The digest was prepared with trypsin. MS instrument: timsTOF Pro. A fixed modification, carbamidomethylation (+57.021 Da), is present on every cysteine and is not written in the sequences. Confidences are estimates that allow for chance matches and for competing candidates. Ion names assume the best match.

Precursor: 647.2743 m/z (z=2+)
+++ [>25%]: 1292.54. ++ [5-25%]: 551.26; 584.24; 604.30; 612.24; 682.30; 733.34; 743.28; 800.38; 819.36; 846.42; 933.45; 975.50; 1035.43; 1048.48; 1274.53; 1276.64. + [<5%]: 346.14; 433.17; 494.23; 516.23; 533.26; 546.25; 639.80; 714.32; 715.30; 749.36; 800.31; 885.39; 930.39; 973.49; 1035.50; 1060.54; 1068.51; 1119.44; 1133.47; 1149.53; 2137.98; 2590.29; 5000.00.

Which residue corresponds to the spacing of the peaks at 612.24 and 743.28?
The peaks are 131.04 apart, matching methionine (M) with residue mass 131.04.

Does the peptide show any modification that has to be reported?
Yes. The peptide carries the following: cyclisation to pyroglutamate on the N-terminus.

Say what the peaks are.
346.14 = b3; 494.23 = y4; 551.26 = y5; 584.24 = a5; 612.24 = b5; 682.30 = y6; 743.28 = b6; 800.31 = b7; 819.36 = y7; 930.39 = y8-H2O; 1035.43 = y9

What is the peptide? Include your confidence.
* [Gln->pyro-Glu]-QFSEHMGGFDR	0.99

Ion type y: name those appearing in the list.
y4, y5, y6, y7 and y9.

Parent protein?
SAM-dependent MTase RsmB/NOP-type domain-containing protein (JYZ213_LOCUS26869, A0A819DDD4, Adineta steineri), residues 417 to 427 (shared; other genes: 9).